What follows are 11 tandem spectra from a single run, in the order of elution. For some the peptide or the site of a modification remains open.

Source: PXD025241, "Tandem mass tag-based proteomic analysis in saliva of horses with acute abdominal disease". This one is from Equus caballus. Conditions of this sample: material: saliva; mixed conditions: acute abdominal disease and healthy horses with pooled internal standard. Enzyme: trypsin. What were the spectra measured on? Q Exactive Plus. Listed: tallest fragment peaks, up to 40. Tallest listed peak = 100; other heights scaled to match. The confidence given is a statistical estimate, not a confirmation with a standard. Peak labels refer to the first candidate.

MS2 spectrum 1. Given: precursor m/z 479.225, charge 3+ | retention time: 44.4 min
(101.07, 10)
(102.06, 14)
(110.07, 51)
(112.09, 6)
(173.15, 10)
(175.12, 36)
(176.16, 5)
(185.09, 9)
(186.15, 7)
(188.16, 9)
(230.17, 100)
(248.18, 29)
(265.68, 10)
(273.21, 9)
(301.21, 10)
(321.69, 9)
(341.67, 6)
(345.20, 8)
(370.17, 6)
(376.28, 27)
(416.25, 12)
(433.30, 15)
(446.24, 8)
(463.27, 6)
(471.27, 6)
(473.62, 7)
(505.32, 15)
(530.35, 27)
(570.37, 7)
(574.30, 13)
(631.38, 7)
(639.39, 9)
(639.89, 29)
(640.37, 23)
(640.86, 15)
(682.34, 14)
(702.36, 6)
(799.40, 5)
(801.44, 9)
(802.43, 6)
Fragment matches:
* 102.06 = Imm-E
* 110.07 = Imm-H
* 112.09 = Imm-R-NH3
* 175.12 = y1
* 230.17 = tag ion
Top candidate: (tmt)-FC(cam)TEENHNR
Confidence: 25%

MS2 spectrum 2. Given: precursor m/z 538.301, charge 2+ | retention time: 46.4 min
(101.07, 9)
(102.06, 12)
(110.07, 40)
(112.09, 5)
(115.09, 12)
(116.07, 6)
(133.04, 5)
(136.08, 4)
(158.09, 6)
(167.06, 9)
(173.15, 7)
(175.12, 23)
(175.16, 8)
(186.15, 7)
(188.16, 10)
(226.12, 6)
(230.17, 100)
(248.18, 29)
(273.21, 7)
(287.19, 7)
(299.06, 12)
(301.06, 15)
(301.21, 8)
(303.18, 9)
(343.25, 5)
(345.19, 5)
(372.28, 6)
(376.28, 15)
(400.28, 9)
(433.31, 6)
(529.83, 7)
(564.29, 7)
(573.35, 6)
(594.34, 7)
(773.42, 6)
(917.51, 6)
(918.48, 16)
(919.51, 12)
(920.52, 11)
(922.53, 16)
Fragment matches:
* 101.07 = Imm-Q
* 102.06 = Imm-E
* 112.09 = Imm-R-NH3
* 158.09 = y1-NH3
* 175.12 = y1
* 230.17 = tag ion
* 303.18 = y2
* 343.25 = b1
* 573.35 = b3
* 773.42 = b5
Top candidate: (tmt)-ITEAEQR
Confidence: 60%

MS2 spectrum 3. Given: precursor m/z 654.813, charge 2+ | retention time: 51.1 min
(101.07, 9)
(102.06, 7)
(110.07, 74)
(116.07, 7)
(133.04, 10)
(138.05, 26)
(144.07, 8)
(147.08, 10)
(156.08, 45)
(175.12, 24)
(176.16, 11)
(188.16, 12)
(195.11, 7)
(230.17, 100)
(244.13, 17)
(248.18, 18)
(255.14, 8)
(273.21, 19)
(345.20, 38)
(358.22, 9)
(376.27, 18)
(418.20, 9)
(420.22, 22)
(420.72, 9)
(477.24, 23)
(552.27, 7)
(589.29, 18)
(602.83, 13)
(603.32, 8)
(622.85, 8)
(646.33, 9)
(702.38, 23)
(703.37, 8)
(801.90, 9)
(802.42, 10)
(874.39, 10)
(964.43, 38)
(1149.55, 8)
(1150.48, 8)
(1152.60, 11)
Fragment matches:
* 133.04 = Imm-C(cam)
* 175.12 = y1
* 230.17 = tag ion
* 345.20 = b1
* 418.20 = y3-NH3
* 874.39 = b6
* 964.43 = y8
Top candidate: (tmt)-DPC(cam)SANPYR
Confidence: 55%

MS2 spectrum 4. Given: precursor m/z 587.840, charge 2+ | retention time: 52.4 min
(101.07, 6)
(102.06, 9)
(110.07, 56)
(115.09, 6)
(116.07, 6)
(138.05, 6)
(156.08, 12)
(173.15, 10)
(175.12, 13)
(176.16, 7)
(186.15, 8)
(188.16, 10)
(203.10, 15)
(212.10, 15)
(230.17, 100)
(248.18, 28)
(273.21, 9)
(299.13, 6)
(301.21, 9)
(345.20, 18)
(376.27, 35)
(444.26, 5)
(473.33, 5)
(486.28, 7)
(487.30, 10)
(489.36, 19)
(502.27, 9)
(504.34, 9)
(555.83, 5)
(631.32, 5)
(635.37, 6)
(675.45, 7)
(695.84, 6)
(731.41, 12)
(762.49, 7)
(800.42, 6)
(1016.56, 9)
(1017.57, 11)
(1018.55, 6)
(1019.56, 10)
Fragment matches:
* 102.06 = Imm-E
* 175.12 = y1
* 230.17 = tag ion
* 345.20 = b1
* 444.26 = b2
* 731.41 = y6
Top candidate: (tmt)-DVEIGRTR
Confidence: 35%

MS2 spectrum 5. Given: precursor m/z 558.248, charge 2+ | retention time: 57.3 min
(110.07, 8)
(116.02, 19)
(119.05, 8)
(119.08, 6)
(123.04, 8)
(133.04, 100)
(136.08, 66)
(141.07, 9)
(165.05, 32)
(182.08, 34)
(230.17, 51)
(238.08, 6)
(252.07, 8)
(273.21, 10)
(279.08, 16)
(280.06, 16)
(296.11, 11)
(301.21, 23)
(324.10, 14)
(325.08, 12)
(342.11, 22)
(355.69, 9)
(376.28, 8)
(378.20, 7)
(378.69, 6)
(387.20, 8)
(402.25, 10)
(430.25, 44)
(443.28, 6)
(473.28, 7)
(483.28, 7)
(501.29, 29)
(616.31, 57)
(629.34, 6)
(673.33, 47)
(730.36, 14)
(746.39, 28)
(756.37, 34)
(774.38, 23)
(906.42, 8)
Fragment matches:
* 133.04 = Imm-C(cam)
* 136.08 = Imm-Y
* 182.08 = y1
* 230.17 = tag ion
* 273.21 = a1
* 301.21 = b1
* 324.10 = y2-H2O
* 342.11 = y2
* 402.25 = a2
* 430.25 = b2
* 483.28 = b3-H2O
* 501.29 = b3
* 616.31 = b4
* 673.33 = b5
* 746.39 = a6
* 756.37 = b6-H2O
* 774.38 = b6
Top candidate: (tmt)-AEADGTC(cam)Y
Confidence: 99%
PTMs: a TMT 6/10/11-plex tag on the N-terminus and carbamidomethylation on C7
Chemical formula: C43[13C]4H71N10[15N]O18S

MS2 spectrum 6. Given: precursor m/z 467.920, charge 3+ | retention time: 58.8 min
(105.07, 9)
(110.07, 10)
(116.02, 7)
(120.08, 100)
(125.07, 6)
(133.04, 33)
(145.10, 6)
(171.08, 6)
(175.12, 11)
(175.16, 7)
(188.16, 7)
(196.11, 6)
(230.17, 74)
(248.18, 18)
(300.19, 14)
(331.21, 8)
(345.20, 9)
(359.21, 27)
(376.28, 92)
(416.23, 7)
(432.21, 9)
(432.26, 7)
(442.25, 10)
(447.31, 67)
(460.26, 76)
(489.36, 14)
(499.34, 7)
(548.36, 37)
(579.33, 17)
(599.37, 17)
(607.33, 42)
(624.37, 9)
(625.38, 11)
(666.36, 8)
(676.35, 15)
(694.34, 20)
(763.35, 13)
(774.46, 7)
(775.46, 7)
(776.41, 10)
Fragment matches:
* 120.08 = Imm-F
* 133.04 = Imm-C(cam)
* 230.17 = tag ion
* 331.21 = a1
* 359.21 = b1
* 376.28 = y1
* 432.26 = a2
* 442.25 = b2-H2O
* 447.31 = y2
* 460.26 = b2
* 548.36 = y3
* 579.33 = a3
* 607.33 = b3
* 676.35 = b4-H2O
Top candidate: (tmt)-ETFSC(cam)TAK(tmt)
Confidence: 99%
PTMs: a TMT 6/10/11-plex tag on the N-terminus, carbamidomethylation on C5 and a TMT 6/10/11-plex tag on K8
Chemical formula: C55[13C]8H102N12[15N]2O19S

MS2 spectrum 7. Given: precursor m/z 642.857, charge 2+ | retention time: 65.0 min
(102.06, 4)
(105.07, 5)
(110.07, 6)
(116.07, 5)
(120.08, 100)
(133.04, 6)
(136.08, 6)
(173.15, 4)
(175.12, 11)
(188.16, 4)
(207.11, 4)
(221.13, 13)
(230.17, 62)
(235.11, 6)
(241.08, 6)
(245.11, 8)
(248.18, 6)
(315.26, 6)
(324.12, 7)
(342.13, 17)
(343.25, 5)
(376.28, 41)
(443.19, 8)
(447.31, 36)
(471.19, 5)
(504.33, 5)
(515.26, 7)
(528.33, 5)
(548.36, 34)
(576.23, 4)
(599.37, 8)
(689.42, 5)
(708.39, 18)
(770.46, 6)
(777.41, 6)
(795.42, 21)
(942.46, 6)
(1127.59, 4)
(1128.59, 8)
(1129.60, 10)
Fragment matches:
* 133.04 = Imm-C(cam)
* 136.08 = Imm-Y
* 230.17 = tag ion
* 315.26 = a1
* 343.25 = b1
* 376.28 = y1
* 504.33 = y3
* 942.46 = y6
Top candidate: (tmt)-IC(cam)DYAGK(tmt)
Confidence: 30%

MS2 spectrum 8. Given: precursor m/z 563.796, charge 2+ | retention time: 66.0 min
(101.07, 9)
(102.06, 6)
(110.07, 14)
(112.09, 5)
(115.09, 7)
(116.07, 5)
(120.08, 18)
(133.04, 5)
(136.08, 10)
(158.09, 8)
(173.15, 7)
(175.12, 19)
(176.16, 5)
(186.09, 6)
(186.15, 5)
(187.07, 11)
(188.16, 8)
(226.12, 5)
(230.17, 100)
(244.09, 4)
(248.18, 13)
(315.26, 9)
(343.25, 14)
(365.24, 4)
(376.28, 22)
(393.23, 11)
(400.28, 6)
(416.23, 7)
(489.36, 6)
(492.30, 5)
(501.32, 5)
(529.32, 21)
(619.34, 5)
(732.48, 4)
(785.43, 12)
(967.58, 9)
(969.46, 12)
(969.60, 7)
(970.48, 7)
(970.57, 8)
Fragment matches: nothing assigned
Top candidate: unidentified

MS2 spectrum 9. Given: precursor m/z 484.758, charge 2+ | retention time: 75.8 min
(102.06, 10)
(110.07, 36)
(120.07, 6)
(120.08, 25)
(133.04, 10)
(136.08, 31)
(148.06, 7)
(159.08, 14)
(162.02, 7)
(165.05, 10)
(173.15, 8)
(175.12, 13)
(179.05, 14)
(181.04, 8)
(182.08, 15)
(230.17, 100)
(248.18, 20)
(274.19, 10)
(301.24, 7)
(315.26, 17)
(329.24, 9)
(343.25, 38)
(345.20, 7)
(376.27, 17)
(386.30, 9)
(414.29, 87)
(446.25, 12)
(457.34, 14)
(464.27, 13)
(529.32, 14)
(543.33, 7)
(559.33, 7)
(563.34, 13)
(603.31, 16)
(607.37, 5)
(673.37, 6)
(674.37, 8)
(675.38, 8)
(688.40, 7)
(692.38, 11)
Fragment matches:
* 133.04 = Imm-C(cam)
* 136.08 = Imm-Y
* 182.08 = y1
* 230.17 = tag ion
* 301.24 = a1
* 329.24 = b1
* 603.31 = b4
Top candidate: (tmt)-VGC(cam)GIAY
Confidence: 45%

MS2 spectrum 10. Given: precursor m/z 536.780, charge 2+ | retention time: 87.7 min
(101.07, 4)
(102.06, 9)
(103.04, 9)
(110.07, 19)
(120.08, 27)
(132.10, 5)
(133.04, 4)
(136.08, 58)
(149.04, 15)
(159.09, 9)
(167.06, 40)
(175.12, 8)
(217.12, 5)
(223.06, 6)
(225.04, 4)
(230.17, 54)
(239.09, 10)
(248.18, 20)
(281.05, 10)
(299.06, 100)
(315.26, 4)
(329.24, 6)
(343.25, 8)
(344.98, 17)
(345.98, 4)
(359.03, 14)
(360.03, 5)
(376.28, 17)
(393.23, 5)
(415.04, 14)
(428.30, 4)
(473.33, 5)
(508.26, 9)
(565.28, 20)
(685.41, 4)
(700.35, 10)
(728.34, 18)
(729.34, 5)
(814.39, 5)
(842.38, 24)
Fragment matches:
* 132.10 = y1
* 136.08 = Imm-Y
* 230.17 = tag ion
* 393.23 = b1
* 508.26 = b2
* 565.28 = b3
* 700.35 = a4
* 728.34 = b4
* 814.39 = a5
* 842.38 = b5
Top candidate: (tmt)-YDGYNVL
Confidence: 98%
PTMs: a TMT 6/10/11-plex tag on the N-terminus
Chemical formula: C47[13C]4H74N9[15N]O15

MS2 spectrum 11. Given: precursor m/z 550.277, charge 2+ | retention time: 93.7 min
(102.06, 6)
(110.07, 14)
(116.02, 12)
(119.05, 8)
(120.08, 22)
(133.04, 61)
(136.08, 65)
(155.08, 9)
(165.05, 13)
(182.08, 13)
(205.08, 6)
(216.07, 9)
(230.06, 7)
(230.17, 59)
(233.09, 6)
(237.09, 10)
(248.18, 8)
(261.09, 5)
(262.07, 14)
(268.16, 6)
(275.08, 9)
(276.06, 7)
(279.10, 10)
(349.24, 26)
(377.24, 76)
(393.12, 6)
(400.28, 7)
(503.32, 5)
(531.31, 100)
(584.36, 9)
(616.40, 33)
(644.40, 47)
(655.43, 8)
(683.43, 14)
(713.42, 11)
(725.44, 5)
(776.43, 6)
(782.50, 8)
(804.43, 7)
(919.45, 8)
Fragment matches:
* 120.08 = Imm-F
* 133.04 = Imm-C(cam)
* 136.08 = Imm-Y
* 155.08 = internal-PG
* 182.08 = y1
* 230.17 = tag ion
* 268.16 = internal-PGL
* 275.08 = internal-C(cam)N
* 279.10 = y2-NH3
* 349.24 = a1
* 377.24 = b1
* 503.32 = a3
* 531.31 = b3
* 616.40 = a4
* 644.40 = b4
* 776.43 = a5
* 804.43 = b5
Top candidate: (tmt)-FPGLC(cam)NY
Confidence: 95%
PTMs: a TMT 6/10/11-plex tag on the N-terminus and carbamidomethylation on C5
Chemical formula: C48[13C]4H75N10[15N]O13S